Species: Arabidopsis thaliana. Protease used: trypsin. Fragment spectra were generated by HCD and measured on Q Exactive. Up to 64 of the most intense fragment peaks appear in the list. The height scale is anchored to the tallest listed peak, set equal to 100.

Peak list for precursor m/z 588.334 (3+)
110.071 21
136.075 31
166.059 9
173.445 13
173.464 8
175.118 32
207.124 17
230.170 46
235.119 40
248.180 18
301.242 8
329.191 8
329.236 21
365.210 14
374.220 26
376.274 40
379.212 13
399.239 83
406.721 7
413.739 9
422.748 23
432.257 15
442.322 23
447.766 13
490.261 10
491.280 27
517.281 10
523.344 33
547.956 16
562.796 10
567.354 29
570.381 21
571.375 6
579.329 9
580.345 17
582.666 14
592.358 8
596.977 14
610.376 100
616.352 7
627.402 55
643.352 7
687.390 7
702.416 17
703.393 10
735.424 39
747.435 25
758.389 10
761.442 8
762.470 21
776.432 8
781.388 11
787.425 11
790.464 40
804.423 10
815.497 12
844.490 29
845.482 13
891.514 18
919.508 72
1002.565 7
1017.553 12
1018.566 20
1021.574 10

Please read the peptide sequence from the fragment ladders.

From precursor m/z 588.334 and charge 3+, the neutral mass comes to 1761.980 Da.

y ladder from the C-terminus, baseline water + proton = 19.018:
y1 376.274: +357.256 = K(+229.16)
y2 523.344: +147.070 = F
y3 610.376: +87.032 = S
y4 747.435: +137.059 = H
y5 844.490: +97.055 = P
Difference between MH+ and the last y ion: 918.50 = a stretch that the mass alone does not identify

b ions in order from the N-terminus, measured from a proton (1.007):
b1 329.236: +328.229 = V with the terminal +229.16
b2 442.322: +113.086 = L/I
b3 570.381: +128.059 = Q
b4 627.402: +57.021 = G
b5 790.464: +163.062 = Y
b6 919.508: +129.044 = E

Matched to [+229.1629]-VIQGYEPHSFK[+229.1629], 1761.982 Da calc. These steps cannot tell L from I.

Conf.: 99%
Assignments: 376.274 y1, 523.344 y2, 610.376 y3, 747.435 y4, 374.220 y4^2, 844.490 y5, 422.748 y5^2, 329.236 b1, 442.322 b2, 570.381 b3, 627.402 b4, 790.464 b5, 919.508 b6, 413.739 y5-H2O^2, 301.242 a1, 762.470 a5, 891.514 a6, 207.124 PH-CO internal, 235.119 PH internal, 110.071 imm H, 136.075 imm Y, 230.170 tag ion